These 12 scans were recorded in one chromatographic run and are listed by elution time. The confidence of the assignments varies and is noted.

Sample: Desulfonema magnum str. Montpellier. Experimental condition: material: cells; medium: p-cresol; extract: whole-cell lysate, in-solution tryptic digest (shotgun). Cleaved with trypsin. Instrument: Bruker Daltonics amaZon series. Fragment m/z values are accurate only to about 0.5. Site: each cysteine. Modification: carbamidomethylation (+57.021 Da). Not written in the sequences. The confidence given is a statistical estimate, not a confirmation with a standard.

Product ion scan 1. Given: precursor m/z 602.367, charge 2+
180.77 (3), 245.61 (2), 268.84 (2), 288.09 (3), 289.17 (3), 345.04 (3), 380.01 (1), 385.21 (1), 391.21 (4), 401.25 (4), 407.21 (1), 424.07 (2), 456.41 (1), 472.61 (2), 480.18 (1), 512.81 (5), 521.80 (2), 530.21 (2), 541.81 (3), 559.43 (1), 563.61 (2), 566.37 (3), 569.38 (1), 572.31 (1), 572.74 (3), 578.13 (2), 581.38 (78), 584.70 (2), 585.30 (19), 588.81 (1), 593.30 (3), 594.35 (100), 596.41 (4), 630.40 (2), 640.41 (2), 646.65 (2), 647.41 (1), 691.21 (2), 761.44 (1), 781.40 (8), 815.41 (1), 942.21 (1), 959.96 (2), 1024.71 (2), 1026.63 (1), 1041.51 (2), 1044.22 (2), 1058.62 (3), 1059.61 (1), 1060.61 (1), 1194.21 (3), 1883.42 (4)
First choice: unidentified

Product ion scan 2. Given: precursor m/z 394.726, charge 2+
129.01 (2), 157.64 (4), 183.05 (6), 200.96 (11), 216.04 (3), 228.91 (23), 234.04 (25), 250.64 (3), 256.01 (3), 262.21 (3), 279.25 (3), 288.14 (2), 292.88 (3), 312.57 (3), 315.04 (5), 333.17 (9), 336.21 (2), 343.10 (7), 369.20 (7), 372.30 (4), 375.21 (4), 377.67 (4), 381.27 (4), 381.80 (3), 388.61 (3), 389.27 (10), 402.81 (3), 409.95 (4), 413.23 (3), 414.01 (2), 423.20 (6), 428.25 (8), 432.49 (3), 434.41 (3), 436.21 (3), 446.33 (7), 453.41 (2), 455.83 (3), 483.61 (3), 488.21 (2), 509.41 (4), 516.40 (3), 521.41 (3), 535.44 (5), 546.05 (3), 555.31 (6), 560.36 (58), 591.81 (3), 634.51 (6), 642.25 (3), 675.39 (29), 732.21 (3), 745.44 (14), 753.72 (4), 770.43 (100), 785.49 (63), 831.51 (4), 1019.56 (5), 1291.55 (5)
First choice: IDNLVSK (prob. 95%)
Mods: none
Chemical formula: C34H61N9O12
Calculated monoisotopic mass: 787.4440 Da
Intensity explained: 35%
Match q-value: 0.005
Source protein: 2-[hydroxy(Phenyl)methyl]-succinyl-CoA DH, subunit C (bhsC, A0A975BW92)
Fragment assignments:
129.01 2 y1-H2O
157.64 4 unassigned
183.05 6 unassigned
200.96 11 a2
216.04 3 y2-H2O
228.91 23 b2
234.04 25 y2
250.64 3 unassigned
256.01 3 unassigned
262.21 3 unassigned
279.25 3 unassigned
288.14 2 unassigned
292.88 3 unassigned
312.57 3 unassigned
315.04 5 unassigned
333.17 9 y3
336.21 2 unassigned
343.10 7 b3
369.20 7 unassigned
372.30 4 unassigned
375.21 4 unassigned
377.67 4 unassigned
381.27 4 unassigned
381.80 3 unassigned
388.61 3 unassigned
389.27 10 unassigned
402.81 3 unassigned
409.95 4 unassigned
413.23 3 unassigned
414.01 2 unassigned
423.20 6 unassigned
428.25 8 unassigned
432.49 3 unassigned
434.41 3 unassigned
436.21 3 unassigned
446.33 7 y4
453.41 2 unassigned
455.83 3 unassigned
483.61 3 unassigned
488.21 2 unassigned
509.41 4 unassigned
516.40 3 unassigned
521.41 3 unassigned
535.44 5 unassigned
546.05 3 unassigned
555.31 6 b5
560.36 58 y5
591.81 3 unassigned
634.51 6 unassigned
642.25 3 b6
675.39 29 y6
732.21 3 unassigned
745.44 14 unassigned
753.72 4 unassigned
770.43 100 unassigned
785.49 63 unassigned
831.51 4 unassigned
1019.56 5 unassigned
1291.55 5 unassigned

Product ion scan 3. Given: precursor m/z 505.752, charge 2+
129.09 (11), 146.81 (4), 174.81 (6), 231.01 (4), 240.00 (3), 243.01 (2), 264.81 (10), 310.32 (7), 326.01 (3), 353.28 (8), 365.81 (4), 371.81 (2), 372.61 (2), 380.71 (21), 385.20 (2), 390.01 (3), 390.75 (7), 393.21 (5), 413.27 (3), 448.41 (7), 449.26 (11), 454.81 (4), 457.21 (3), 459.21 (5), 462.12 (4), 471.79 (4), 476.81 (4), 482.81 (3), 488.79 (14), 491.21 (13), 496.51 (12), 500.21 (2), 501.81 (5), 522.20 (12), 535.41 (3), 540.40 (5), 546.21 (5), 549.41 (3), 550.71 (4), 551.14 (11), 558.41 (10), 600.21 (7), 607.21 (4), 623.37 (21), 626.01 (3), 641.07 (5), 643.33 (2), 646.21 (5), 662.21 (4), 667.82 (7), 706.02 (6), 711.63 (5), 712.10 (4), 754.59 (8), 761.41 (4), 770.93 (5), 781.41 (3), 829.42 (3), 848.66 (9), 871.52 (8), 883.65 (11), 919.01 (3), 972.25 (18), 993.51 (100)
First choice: unknown

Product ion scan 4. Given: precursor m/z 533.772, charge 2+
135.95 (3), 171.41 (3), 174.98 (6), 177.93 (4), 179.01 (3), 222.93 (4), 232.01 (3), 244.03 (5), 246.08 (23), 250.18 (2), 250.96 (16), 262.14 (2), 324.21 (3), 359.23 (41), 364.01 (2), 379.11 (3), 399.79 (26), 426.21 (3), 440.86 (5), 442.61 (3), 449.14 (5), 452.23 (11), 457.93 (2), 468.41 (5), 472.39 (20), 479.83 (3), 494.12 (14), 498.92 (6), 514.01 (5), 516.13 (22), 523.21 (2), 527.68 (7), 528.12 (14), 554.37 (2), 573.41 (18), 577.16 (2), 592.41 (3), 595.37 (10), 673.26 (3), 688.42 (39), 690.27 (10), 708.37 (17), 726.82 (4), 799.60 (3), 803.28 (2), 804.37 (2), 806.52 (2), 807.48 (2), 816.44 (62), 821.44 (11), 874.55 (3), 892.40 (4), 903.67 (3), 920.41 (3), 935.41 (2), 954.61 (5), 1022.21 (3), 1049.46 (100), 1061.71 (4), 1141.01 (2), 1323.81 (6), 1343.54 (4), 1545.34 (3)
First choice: YSQDTIIAR (prob. 99%)
Mods: none
Chemical formula: C46H75N13O16
Calculated monoisotopic mass: 1065.5455 Da
Intensity explained: 56%
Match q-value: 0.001
Source protein: Hydroxybenzylsuccinate synthase, alpha subunit (hbsA, A0A975GTD9)
Fragment assignments:
135.95 3 unassigned
171.41 3 unassigned
174.98 6 y1
177.93 4 unassigned
179.01 3 unassigned
222.93 4 unassigned
232.01 3 unassigned
244.03 5 unassigned
246.08 23 y2
250.18 2 unassigned
250.96 16 b2
262.14 2 unassigned
324.21 3 unassigned
359.23 41 y3
364.01 2 unassigned
379.11 3 b3
399.79 26 y7-H2O²⁺
426.21 3 unassigned
440.86 5 unassigned
442.61 3 unassigned
449.14 5 unassigned
452.23 11 y8²⁺
457.93 2 unassigned
468.41 5 unassigned
472.39 20 y4
479.83 3 unassigned
494.12 14 b4
498.92 6 unassigned
514.01 5 unassigned
516.13 22 unassigned
523.21 2 unassigned
527.68 7 unassigned
528.12 14 unassigned
554.37 2 unassigned
573.41 18 y5
577.16 2 b5-H2O
592.41 3 unassigned
595.37 10 b5
673.26 3 unassigned
688.42 39 y6
690.27 10 b6-H2O
708.37 17 b6
726.82 4 unassigned
799.60 3 unassigned
803.28 2 b7-H2O
804.37 2 b7-NH3
806.52 2 unassigned
807.48 2 unassigned
816.44 62 y7
821.44 11 b7
874.55 3 b8-H2O
892.40 4 b8
903.67 3 y8
920.41 3 unassigned
935.41 2 unassigned
954.61 5 unassigned
1022.21 3 unassigned
1049.46 100 unassigned
1061.71 4 unassigned
1141.01 2 unassigned
1323.81 6 unassigned
1343.54 4 unassigned
1545.34 3 unassigned

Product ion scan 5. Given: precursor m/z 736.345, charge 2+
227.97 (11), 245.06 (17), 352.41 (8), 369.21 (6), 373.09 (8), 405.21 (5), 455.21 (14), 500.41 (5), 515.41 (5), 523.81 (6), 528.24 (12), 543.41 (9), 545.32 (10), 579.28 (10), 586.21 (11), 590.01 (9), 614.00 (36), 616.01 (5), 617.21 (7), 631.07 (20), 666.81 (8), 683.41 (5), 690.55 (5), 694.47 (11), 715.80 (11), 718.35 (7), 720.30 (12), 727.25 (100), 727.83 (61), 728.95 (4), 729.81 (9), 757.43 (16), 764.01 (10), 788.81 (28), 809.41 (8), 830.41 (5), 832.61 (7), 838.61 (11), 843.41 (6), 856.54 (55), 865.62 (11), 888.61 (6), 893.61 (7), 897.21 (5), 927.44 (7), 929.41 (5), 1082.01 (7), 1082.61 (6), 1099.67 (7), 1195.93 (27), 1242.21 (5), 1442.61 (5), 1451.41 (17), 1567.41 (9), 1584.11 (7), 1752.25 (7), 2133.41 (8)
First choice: QTADEAPTLGDPEK (prob. 80%)
Fragment assignments:
227.97 11 unassigned
245.06 17 unassigned
352.41 8 unassigned
369.21 6 unassigned
373.09 8 y3
405.21 5 unassigned
455.21 14 y9-H2O²⁺
500.41 5 unassigned
515.41 5 unassigned
523.81 6 unassigned
528.24 12 b5-NH3
543.41 9 unassigned
545.32 10 b5 or y5
579.28 10 unassigned
586.21 11 y11²⁺
590.01 9 unassigned
614.00 36 unassigned
616.01 5 unassigned
617.21 7 unassigned
631.07 20 unassigned
666.81 8 unassigned
683.41 5 unassigned
690.55 5 unassigned
694.47 11 unassigned
715.80 11 unassigned
718.35 7 unassigned
720.30 12 unassigned
727.25 100 prec-H2O²⁺
727.83 61 unassigned
728.95 4 unassigned
729.81 9 unassigned
757.43 16 unassigned
764.01 10 unassigned
788.81 28 unassigned
809.41 8 unassigned
830.41 5 unassigned
832.61 7 unassigned
838.61 11 y8-H2O
843.41 6 unassigned
856.54 55 y8
865.62 11 unassigned
888.61 6 unassigned
893.61 7 unassigned
897.21 5 unassigned
927.44 7 unassigned
929.41 5 unassigned
1082.01 7 unassigned
1082.61 6 b11-NH3
1099.67 7 b11
1195.93 27 unassigned
1242.21 5 unassigned
1442.61 5 unassigned
1451.41 17 unassigned
1567.41 9 unassigned
1584.11 7 unassigned
1752.25 7 unassigned
2133.41 8 unassigned

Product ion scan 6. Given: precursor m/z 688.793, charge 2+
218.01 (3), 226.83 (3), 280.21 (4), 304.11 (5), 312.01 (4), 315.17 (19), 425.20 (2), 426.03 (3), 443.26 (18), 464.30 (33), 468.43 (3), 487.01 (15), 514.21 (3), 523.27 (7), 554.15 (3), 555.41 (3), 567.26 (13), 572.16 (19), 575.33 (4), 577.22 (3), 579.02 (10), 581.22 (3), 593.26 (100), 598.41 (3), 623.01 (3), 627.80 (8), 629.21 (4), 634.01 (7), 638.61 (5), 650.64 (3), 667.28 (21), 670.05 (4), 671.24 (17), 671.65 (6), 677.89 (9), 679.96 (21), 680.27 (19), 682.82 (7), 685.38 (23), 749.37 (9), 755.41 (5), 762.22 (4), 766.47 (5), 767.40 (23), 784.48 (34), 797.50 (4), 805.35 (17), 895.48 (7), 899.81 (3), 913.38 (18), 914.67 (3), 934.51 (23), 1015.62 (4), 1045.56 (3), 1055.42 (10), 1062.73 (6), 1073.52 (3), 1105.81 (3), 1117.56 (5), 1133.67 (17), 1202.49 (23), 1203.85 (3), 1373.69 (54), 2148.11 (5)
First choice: DQAQEIVECER (prob. 99%)
Mods: only the fixed ones
Chemical formula: C54H89N17O23S
Calculated monoisotopic mass: 1375.6038 Da
Intensity explained: 65%
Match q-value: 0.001
Source protein: Hydroxybenzylsuccinate synthase, alpha subunit (hbsA, A0A975GTD9)
Fragment assignments:
218.01 3 unassigned
226.83 3 unassigned
280.21 4 unassigned
304.11 5 y2
312.01 4 unassigned
315.17 19 b3
425.20 2 b4-H2O
426.03 3 b4-NH3
443.26 18 b4
464.30 33 y3
468.43 3 unassigned
487.01 15 unassigned
514.21 3 unassigned
523.27 7 unassigned
554.15 3 b5-H2O
555.41 3 b5-NH3
567.26 13 y9²⁺
572.16 19 b5
575.33 4 y4-H2O
577.22 3 unassigned
579.02 10 unassigned
581.22 3 unassigned
593.26 100 y4
598.41 3 unassigned
623.01 3 unassigned
627.80 8 unassigned
629.21 4 unassigned
634.01 7 unassigned
638.61 5 unassigned
650.64 3 unassigned
667.28 21 b6-H2O
670.05 4 unassigned
671.24 17 unassigned
671.65 6 unassigned
677.89 9 unassigned
679.96 21 prec-H2O²⁺
680.27 19 unassigned
682.82 7 unassigned
685.38 23 b6
749.37 9 unassigned
755.41 5 unassigned
762.22 4 unassigned
766.47 5 b7-H2O
767.40 23 b7-NH3
784.48 34 b7
797.50 4 unassigned
805.35 17 y6
895.48 7 b8-H2O
899.81 3 unassigned
913.38 18 b8
914.67 3 unassigned
934.51 23 y7
1015.62 4 unassigned
1045.56 3 unassigned
1055.42 10 b9-H2O
1062.73 6 y8
1073.52 3 b9
1105.81 3 unassigned
1117.56 5 unassigned
1133.67 17 y9
1202.49 23 b10
1203.85 3 unassigned
1373.69 54 unassigned
2148.11 5 unassigned

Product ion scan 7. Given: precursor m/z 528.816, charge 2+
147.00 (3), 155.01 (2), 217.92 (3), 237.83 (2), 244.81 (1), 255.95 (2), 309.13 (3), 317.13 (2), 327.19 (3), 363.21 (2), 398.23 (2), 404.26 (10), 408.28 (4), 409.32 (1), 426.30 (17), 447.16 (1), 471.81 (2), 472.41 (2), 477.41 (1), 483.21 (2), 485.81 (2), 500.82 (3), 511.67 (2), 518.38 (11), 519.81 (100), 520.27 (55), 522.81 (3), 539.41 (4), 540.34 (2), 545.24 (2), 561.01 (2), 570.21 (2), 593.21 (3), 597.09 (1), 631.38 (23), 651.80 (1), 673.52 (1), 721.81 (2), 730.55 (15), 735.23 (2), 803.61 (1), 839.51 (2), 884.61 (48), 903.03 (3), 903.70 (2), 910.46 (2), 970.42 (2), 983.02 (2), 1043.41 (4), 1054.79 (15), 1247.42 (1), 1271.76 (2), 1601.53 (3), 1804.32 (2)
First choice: GPTAVLNSVAK (prob. 99%)
Mods: none
Chemical formula: C46H81N13O15
Calculated monoisotopic mass: 1055.5975 Da
Intensity explained: 65%
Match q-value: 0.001
Source protein: Hydroxybenzylsuccinate synthase, alpha subunit (hbsA, A0A975GTD9)
Fragment assignments:
147.00 3 y1
155.01 2 b2
217.92 3 y2
237.83 2 unassigned
244.81 1 unassigned
255.95 2 b3
309.13 3 b4-H2O
317.13 2 unassigned
327.19 3 b4
363.21 2 unassigned
398.23 2 a5
404.26 10 y4
408.28 4 b5-H2O
409.32 1 b5-H2O M+1
426.30 17 b5
447.16 1 unassigned
471.81 2 unassigned
472.41 2 unassigned
477.41 1 unassigned
483.21 2 unassigned
485.81 2 unassigned
500.82 3 unassigned
511.67 2 unassigned
518.38 11 y5
519.81 100 prec-H2O²⁺
520.27 55 unassigned
522.81 3 unassigned
539.41 4 b6
540.34 2 unassigned
545.24 2 unassigned
561.01 2 unassigned
570.21 2 unassigned
593.21 3 unassigned
597.09 1 unassigned
631.38 23 y6
651.80 1 unassigned
673.52 1 unassigned
721.81 2 unassigned
730.55 15 y7
735.23 2 unassigned
803.61 1 unassigned
839.51 2 b9
884.61 48 y9-H2O
903.03 3 unassigned
903.70 2 unassigned
910.46 2 b10
970.42 2 unassigned
983.02 2 unassigned
1043.41 4 unassigned
1054.79 15 unassigned
1247.42 1 unassigned
1271.76 2 unassigned
1601.53 3 unassigned
1804.32 2 unassigned

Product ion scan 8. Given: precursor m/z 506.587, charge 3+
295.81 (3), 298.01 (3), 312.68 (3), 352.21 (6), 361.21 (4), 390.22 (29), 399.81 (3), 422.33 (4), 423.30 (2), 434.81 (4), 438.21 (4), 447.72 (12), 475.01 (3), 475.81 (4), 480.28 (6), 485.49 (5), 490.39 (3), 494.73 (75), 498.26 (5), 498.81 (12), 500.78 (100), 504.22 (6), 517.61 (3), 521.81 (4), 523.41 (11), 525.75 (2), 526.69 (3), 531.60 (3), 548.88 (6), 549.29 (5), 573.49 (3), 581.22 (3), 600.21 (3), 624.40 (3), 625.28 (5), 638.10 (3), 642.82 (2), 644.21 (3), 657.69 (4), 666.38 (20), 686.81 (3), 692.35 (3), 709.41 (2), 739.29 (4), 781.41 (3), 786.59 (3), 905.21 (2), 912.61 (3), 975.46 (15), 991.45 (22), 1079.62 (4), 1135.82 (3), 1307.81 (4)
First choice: ADGIHTALDTTGFAK (prob. 99%)
Mods: none
Chemical formula: C66H104N18O23
Calculated monoisotopic mass: 1516.7522 Da
Intensity explained: 42%
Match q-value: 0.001
Source protein: Hydroxybenzylsuccinate synthase activating enzyme (hbsD2, A0A975BX96)
Fragment assignments:
295.81 3 unassigned
298.01 3 unassigned
312.68 3 unassigned
352.21 6 unassigned
361.21 4 unassigned
390.22 29 b8²⁺
399.81 3 unassigned
422.33 4 y4
423.30 2 unassigned
434.81 4 unassigned
438.21 4 unassigned
447.72 12 b9²⁺
475.01 3 unassigned
475.81 4 unassigned
480.28 6 unassigned
485.49 5 unassigned
490.39 3 unassigned
494.73 75 unassigned
498.26 5 b10²⁺
498.81 12 unassigned
500.78 100 prec-H2O³⁺
504.22 6 unassigned
517.61 3 unassigned
521.81 4 unassigned
523.41 11 y5
525.75 2 unassigned
526.69 3 unassigned
531.60 3 unassigned
548.88 6 b11²⁺
549.29 5 unassigned
573.49 3 unassigned
581.22 3 unassigned
600.21 3 unassigned
624.40 3 y6
625.28 5 unassigned
638.10 3 y12²⁺
642.82 2 unassigned
644.21 3 unassigned
657.69 4 unassigned
666.38 20 b7 or y13²⁺
686.81 3 unassigned
692.35 3 unassigned
709.41 2 unassigned
739.29 4 unassigned
781.41 3 unassigned
786.59 3 unassigned
905.21 2 unassigned
912.61 3 unassigned
975.46 15 unassigned
991.45 22 unassigned
1079.62 4 unassigned
1135.82 3 unassigned
1307.81 4 unassigned

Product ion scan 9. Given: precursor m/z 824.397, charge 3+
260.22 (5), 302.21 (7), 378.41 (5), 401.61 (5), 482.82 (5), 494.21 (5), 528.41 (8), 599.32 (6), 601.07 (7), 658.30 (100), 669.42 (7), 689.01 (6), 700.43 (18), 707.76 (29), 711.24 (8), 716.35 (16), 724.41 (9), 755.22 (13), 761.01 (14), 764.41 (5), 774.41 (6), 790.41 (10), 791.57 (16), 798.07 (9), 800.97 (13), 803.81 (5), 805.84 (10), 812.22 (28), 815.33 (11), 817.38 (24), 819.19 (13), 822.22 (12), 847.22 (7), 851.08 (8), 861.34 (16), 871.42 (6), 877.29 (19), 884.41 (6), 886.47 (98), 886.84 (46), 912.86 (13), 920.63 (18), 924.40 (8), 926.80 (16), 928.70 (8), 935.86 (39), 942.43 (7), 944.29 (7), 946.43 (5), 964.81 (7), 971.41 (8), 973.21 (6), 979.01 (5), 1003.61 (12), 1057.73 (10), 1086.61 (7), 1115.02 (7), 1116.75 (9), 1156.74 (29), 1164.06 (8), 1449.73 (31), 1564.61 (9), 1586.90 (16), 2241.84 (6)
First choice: LADVMAVEDIVPQQDEAGTTQLK (prob. 90%)
Mods: none
Chemical formula: C105H175N27O39S
Calculated monoisotopic mass: 2470.2261 Da
Intensity explained: 46%
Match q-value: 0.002
Source protein: Ribosome hibernation promoting factor (raiA, A0A975BJF1)
Fragment assignments:
260.22 5 y2
302.21 7 unassigned
378.41 5 unassigned
401.61 5 unassigned
482.82 5 unassigned
494.21 5 unassigned
528.41 8 unassigned
599.32 6 unassigned
601.07 7 unassigned
658.30 100 y12²⁺
669.42 7 unassigned
689.01 6 unassigned
700.43 18 b7 or y7-H2O
707.76 29 y13²⁺
711.24 8 unassigned
716.35 16 unassigned
724.41 9 unassigned
755.22 13 b14²⁺ or y14-H2O²⁺
761.01 14 unassigned
764.41 5 y14²⁺
774.41 6 unassigned
790.41 10 unassigned
791.57 16 unassigned
798.07 9 unassigned
800.97 13 unassigned
803.81 5 b15-H2O²⁺
805.84 10 unassigned
812.22 28 unassigned
815.33 11 unassigned
817.38 24 unassigned
819.19 13 unassigned
822.22 12 y15²⁺
847.22 7 y8
851.08 8 unassigned
861.34 16 unassigned
871.42 6 unassigned
877.29 19 b16²⁺ or y16-H2O²⁺
884.41 6 unassigned
886.47 98 y16²⁺
886.84 46 unassigned
912.86 13 b17²⁺
920.63 18 unassigned
924.40 8 unassigned
926.80 16 unassigned
928.70 8 unassigned
935.86 39 y17²⁺
942.43 7 unassigned
944.29 7 b9
946.43 5 unassigned
964.81 7 unassigned
971.41 8 y18²⁺
973.21 6 unassigned
979.01 5 unassigned
1003.61 12 unassigned
1057.73 10 b10
1086.61 7 y20²⁺
1115.02 7 unassigned
1116.75 9 unassigned
1156.74 29 b11
1164.06 8 unassigned
1449.73 31 unassigned
1564.61 9 unassigned
1586.90 16 unassigned
2241.84 6 unassigned

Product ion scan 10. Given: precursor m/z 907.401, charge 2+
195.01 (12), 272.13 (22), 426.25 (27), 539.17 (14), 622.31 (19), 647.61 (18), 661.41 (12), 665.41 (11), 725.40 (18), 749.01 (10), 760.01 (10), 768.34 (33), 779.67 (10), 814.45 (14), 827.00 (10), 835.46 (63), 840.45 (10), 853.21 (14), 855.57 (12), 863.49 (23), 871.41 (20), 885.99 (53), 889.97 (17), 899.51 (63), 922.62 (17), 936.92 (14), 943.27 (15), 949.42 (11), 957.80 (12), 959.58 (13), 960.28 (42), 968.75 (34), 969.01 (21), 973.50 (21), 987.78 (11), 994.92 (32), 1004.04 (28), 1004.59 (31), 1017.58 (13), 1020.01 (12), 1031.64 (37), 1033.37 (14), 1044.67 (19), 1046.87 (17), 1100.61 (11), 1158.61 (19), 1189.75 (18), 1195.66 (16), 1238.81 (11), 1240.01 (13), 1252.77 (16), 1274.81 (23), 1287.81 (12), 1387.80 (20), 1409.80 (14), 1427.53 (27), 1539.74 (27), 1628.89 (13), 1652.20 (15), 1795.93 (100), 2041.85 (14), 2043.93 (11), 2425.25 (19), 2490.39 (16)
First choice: unidentified

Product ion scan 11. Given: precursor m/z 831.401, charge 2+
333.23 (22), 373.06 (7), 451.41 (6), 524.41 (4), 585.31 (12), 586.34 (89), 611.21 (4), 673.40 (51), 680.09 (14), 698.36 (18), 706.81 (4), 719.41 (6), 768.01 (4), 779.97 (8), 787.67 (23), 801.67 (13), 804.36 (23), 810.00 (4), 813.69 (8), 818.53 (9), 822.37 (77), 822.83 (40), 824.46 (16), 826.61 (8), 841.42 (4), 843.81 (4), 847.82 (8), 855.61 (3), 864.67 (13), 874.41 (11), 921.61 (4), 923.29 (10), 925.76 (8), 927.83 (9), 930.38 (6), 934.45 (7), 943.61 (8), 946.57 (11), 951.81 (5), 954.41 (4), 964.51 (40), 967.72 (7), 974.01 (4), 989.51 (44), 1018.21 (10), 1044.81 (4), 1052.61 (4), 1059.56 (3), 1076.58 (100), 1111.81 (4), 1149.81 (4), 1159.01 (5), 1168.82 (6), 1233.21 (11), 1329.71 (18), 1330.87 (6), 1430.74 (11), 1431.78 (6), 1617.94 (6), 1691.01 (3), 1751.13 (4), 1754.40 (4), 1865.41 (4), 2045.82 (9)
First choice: DWALVLCMSPGVTGR (prob. 99%)
Mods: only the fixed ones
Chemical formula: C72H116N20O21S2
Calculated monoisotopic mass: 1660.8065 Da
Intensity explained: 59%
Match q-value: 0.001
Source protein: Hydroxybenzylsuccinate synthase, alpha subunit (hbsA, A0A975GTD9)
Fragment assignments:
333.23 22 y3
373.06 7 b3
451.41 6 unassigned
524.41 4 unassigned
585.31 12 b5
586.34 89 y6
611.21 4 unassigned
673.40 51 y7
680.09 14 unassigned
698.36 18 b6
706.81 4 unassigned
719.41 6 unassigned
768.01 4 unassigned
779.97 8 unassigned
787.67 23 unassigned
801.67 13 unassigned
804.36 23 y8
810.00 4 unassigned
813.69 8 unassigned
818.53 9 unassigned
822.37 77 prec-H2O²⁺
822.83 40 unassigned
824.46 16 unassigned
826.61 8 unassigned
841.42 4 b7-NH3
843.81 4 unassigned
847.82 8 unassigned
855.61 3 unassigned
864.67 13 unassigned
874.41 11 unassigned
921.61 4 unassigned
923.29 10 unassigned
925.76 8 unassigned
927.83 9 unassigned
930.38 6 unassigned
934.45 7 unassigned
943.61 8 unassigned
946.57 11 unassigned
951.81 5 unassigned
954.41 4 unassigned
964.51 40 y9
967.72 7 unassigned
974.01 4 unassigned
989.51 44 b8
1018.21 10 unassigned
1044.81 4 unassigned
1052.61 4 unassigned
1059.56 3 y10-H2O
1076.58 100 b9
1111.81 4 unassigned
1149.81 4 unassigned
1159.01 5 unassigned
1168.82 6 unassigned
1233.21 11 unassigned
1329.71 18 b12
1330.87 6 b12 M+1
1430.74 11 b13
1431.78 6 b13 M+1
1617.94 6 unassigned
1691.01 3 unassigned
1751.13 4 unassigned
1754.40 4 unassigned
1865.41 4 unassigned
2045.82 9 unassigned

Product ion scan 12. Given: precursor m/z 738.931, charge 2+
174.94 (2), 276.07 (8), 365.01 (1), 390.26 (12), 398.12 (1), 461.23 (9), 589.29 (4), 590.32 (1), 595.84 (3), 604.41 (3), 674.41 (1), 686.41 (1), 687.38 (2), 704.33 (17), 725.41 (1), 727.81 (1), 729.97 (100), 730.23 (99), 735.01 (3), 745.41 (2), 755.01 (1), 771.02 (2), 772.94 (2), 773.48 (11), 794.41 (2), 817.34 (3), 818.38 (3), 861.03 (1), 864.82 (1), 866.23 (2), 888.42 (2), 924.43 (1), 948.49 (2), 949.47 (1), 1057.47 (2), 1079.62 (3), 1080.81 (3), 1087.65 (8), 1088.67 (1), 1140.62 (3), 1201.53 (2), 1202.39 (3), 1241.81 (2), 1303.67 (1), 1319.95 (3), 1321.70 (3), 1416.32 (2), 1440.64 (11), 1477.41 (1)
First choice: unassigned